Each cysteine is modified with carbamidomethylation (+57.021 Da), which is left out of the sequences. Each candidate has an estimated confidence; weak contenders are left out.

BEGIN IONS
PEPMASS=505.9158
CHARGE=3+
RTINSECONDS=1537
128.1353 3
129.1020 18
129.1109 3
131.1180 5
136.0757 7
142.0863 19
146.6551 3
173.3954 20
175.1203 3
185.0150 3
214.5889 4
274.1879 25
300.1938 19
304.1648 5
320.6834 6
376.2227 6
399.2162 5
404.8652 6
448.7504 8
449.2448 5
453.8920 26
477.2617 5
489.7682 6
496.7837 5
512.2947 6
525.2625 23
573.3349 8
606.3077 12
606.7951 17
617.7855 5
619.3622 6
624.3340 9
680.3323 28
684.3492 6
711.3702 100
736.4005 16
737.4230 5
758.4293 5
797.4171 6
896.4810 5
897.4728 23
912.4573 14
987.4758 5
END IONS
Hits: {"GVFYHDIGDHLSR": "99%"}
PTMs: none | Chemical formula: C68H98N20O20 | Theoretical neutral mass: 1514.7266 Da | Error: -0.7 ppm | Explained intensity: 33% | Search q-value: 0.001 | Neutral mass: 1514.726 Da | Order not fixed by the main ion series: G1-V2, G8-D9, H10-S12
Assignments:
* 129.1020 = a2
* 136.0757 = imm Y
* 175.1203 = y1
* 304.1648 = b3
* 399.2162 = y7 2+
* 404.8652 = y10 3+
* 453.8920 = y11 3+
* 512.2947 = y4
* 525.2625 = y9 2+
* 606.7951 = y10 2+
* 680.3323 = y11 2+
* 684.3492 = y6
* 797.4171 = y7
* 912.4573 = y8

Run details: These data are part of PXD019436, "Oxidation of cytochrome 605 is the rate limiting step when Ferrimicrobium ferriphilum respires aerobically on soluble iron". Sample source (organism): Ferrimicrobium acidiphilum DSM 19497. The digestion used trypsin. Data were collected with HCD fragmentation on Orbitrap Fusion.